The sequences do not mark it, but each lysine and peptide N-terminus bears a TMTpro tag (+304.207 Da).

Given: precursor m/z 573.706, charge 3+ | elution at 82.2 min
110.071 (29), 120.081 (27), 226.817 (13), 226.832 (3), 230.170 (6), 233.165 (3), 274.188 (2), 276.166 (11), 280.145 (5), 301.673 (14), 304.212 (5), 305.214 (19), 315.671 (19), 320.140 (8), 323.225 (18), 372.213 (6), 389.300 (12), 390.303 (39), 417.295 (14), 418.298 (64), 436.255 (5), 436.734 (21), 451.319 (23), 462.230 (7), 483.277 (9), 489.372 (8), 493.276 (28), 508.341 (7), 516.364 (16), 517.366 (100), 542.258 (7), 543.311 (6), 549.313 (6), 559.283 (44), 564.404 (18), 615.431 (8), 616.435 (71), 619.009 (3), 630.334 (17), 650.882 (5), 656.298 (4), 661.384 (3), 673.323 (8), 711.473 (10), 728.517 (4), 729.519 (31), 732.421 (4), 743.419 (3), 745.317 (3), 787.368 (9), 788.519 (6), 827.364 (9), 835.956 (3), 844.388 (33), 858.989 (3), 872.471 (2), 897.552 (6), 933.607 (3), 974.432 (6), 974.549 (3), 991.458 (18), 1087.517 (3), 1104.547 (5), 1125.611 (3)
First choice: IVLTGLPNVGK
Assignment confidence: 95%
Formula: C67[13C]14H141N15[15N]4O20; Source protein: tRNA modification GTPase MnmE (mnmE, Q6MGL5); Position in protein: 229-239; Residues the ladder does not order: L3-G5, L6-N8
Ions assigned: b2 at 517.366; b1 at 418.298; a1 at 390.303; y1 at 451.319; intact tag at 305.214; a2 at 489.372; y2 at 508.341; b5 at 788.519; y3^2 at 304.212
Likely co-fragmented peptide: LVVLFGNNPGETR (3+, m/z 574.00): y2 at 276.166; y4 at 462.230; y5 at 559.283; b3 at 616.435; y6 at 673.323; b4 at 729.519; y7 at 787.368; y8 at 844.388; b6 at 933.607; y9 at 991.458; y10 at 1104.547

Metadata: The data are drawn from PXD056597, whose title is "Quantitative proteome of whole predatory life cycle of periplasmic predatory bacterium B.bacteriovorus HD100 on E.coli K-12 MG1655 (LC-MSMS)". The analysed material came from Bdellovibrio bacteriovorus HD100. The proteins underwent trypsin digestion. Measured on Orbitrap Fusion Lumos.